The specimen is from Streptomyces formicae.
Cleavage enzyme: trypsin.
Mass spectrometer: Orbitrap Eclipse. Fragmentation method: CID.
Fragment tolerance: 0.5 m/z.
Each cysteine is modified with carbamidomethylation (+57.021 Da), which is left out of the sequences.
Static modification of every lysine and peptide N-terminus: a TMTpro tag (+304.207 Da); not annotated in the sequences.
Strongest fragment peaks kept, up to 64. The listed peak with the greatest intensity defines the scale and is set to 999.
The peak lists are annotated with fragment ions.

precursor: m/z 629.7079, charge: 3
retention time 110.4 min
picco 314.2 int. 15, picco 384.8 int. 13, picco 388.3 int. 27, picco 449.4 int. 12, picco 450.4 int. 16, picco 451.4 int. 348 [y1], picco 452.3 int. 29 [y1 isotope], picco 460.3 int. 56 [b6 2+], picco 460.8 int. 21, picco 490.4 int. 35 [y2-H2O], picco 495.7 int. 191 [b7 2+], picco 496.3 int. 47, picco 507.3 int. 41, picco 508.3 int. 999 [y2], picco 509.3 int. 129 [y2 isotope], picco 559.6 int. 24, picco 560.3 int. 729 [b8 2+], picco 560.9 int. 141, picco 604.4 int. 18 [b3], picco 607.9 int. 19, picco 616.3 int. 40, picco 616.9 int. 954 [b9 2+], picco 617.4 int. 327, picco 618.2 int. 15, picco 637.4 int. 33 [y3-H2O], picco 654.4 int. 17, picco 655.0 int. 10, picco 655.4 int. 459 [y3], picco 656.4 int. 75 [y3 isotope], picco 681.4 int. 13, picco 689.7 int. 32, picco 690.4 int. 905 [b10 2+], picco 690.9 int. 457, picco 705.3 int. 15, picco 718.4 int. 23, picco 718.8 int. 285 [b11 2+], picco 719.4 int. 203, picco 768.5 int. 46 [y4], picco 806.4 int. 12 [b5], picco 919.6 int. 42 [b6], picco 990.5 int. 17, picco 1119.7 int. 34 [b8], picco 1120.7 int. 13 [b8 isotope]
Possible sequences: {"DALTTLAELFGK": "99%"}
Formula: C74[13C]14H145N15[15N]4O25; Monoisotopic mass: 1886.1010 Da; Explained intensity: 78%; Bonds covered: 8 of 11; Protein match: Alpha-glucosides-binding periplasmic protein AglE (KY5_3136, A0A291Q9P4); Location: 262-273; Protein's organism: Streptomyces formicae; Residues whose order the peaks leave open: D1-L3